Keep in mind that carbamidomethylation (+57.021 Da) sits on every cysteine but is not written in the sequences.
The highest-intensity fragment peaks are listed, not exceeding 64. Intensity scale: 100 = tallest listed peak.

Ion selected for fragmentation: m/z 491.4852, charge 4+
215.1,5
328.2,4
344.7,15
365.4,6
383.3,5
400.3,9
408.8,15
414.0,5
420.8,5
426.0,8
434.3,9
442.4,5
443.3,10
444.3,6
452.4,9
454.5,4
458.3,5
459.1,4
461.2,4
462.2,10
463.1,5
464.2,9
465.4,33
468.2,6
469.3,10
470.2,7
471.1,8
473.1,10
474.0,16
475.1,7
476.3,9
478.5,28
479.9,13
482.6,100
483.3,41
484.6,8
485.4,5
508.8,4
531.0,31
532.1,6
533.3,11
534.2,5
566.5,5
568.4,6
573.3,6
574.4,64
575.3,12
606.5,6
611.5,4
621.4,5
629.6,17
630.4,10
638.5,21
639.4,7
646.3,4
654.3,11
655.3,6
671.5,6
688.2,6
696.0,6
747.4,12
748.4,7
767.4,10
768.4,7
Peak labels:
215.1  a2
344.7  b6²⁺
408.8  b7²⁺
443.3  b8-H2O²⁺
452.4  b8²⁺
465.4  y7²⁺
531.0  y8²⁺
573.3  b5
574.4  y9²⁺ or y14³⁺
629.6  y10-H2O²⁺
638.5  y10²⁺
688.2  b6
Rank 1: NKSNEDQSMGNWQIRR, 90%
PTMs: none
Elemental formula: C79H127N29O28S
Backbone bonds with an ion: 5 of 15
From protein: Prelamin-A/C (Lmna, P48678)
Organism: Mus musculus
Measured neutral mass: 1961.912 Da

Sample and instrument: Organism(s): Mus musculus. Experimental condition: material: pulmonary artery smooth muscle cells; treatment: hypoxia. Digest: trypsin. The instrument was Orbitrap Fusion ETD. Expect fragment mass errors of up to 0.5 m/z.